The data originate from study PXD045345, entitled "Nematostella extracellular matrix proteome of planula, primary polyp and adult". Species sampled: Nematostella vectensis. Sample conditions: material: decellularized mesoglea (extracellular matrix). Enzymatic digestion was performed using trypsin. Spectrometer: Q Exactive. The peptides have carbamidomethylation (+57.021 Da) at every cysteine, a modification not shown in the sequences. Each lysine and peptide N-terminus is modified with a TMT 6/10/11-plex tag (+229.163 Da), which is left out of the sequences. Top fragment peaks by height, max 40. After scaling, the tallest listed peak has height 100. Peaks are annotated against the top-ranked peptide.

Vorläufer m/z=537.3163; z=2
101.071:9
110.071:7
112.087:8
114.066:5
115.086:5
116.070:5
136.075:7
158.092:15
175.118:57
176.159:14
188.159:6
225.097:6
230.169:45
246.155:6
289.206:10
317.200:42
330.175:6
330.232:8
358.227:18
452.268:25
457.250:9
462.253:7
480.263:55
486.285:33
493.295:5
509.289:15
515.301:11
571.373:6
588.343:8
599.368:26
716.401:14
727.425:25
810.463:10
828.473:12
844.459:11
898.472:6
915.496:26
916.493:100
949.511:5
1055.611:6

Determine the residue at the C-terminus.
R (arginine).

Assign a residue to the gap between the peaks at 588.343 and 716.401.
For a gap of 128.058, the match is glutamine (Q), with residue mass 128.059.

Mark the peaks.
175.12 y(1) | 230.17 intact tag | 486.29 b(2) | 599.37 b(3) | 727.43 b(4) | 358.23 b(1) | 158.09 y(1)-NH3 | 716.40 y(6) | 828.47 b(5) | 810.46 b(5)-H2O | 457.25 y(4)-H2O | 101.07 immonium Q | 330.23 a(1) | 112.09 immonium R-NH3 | 588.34 y(5) | 330.18 y(3)-NH3 | 571.37 a(3) | 246.16 y(2)

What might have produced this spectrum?
1. QQLQTAR (prob. 0.99)

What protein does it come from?
Pre-mRNA-processing factor 19 (NEMVEDRAFT_v1g199033, A7RLW2), residues 94 to 100.

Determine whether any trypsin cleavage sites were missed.
Missed sites: 0.